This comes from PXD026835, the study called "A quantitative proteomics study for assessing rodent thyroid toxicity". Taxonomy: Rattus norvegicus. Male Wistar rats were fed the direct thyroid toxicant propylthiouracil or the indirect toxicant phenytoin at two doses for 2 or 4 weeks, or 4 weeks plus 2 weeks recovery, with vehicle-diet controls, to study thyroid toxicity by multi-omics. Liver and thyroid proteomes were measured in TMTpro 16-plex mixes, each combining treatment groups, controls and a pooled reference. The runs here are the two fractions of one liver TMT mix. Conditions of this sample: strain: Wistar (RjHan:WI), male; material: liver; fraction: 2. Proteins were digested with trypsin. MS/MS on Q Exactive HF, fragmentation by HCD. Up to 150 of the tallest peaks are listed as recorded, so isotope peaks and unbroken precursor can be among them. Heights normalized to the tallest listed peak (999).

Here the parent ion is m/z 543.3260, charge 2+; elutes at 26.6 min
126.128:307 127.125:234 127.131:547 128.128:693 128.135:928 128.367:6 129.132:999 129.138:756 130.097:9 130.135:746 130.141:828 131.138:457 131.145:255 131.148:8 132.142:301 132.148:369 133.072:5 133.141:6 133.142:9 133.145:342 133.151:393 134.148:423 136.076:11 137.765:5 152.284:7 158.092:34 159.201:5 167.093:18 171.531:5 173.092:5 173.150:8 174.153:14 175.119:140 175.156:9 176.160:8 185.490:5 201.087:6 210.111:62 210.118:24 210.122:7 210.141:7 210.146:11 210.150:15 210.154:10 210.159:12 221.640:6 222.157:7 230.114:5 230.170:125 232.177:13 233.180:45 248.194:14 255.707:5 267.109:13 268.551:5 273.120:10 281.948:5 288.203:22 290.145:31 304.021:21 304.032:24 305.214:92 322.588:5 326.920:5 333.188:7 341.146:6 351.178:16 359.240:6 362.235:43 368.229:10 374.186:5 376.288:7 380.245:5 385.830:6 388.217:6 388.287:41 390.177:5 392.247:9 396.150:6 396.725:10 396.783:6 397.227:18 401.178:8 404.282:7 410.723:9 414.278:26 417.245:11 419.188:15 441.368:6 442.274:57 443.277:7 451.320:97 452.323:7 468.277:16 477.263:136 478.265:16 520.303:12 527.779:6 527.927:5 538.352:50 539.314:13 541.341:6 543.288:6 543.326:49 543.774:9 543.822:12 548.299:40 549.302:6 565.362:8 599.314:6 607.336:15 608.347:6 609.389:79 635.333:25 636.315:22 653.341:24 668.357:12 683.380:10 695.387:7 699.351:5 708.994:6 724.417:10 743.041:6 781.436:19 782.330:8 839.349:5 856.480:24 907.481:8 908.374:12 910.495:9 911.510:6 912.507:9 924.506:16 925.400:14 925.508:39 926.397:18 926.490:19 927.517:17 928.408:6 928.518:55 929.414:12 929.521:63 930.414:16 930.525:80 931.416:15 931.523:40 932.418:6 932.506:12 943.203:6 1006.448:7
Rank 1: [TMTpro]-GDALHLR [0.90]
Molecular formula: C41[13C]7H81N13[15N]2O13
Theoretical neutral mass: 1084.6314 Da
Explained intensity: 83%
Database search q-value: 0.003
Observed mass: 1084.637 Da
Peak labels: 126.128: tag reporter | 127.125: tag reporter | 127.131: tag reporter | 128.128: tag reporter | 128.135: tag reporter | 129.132: tag reporter | 129.138: tag reporter | 130.135: tag reporter | 130.141: tag reporter | 131.138: tag reporter | 131.145: tag reporter | 131.148: tag reporter | 132.142: tag reporter | 132.148: tag reporter | 133.141: tag reporter | 133.142: tag reporter | 133.145: tag reporter | 133.151: tag reporter | 134.148: tag reporter | 158.092: y1-NH3 | 175.119: y1 | 288.203: y2 | 305.214: cleaved tag | 362.235: b1 | 477.263: b2 | 478.265: b2 iso1 | 520.303: a3 | 543.326: parent^2 | 548.299: b3 | 549.302: b3 iso1 | 609.389: y5 | 724.417: y6